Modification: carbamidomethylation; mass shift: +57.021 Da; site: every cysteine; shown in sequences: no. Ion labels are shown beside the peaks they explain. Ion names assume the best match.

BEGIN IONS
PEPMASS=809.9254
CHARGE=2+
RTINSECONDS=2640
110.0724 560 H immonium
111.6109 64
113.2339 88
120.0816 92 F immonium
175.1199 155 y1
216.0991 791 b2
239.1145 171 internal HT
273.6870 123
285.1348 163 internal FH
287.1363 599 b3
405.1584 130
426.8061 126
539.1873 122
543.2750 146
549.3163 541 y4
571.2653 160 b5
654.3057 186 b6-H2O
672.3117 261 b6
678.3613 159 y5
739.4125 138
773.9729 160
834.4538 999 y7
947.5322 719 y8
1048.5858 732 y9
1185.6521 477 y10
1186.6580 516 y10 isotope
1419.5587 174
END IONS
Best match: SQAFHTIGVEFLNR [99%]
Calculated monoisotopic mass: 1617.8263 Da; Error: +6.1 ppm; Cleavages seen: 9 of 13; From protein: Ras-related protein Rab-9B (RAB9B, Q9NP90); Position in protein: 34-47; Taxon: Homo sapiens; Precursor neutral mass: 1617.836 Da; Stretches of unproven order: S1-Q2, G8-V9, F11-N13

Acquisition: The sample material stems from Homo sapiens. Fragmentation: HCD.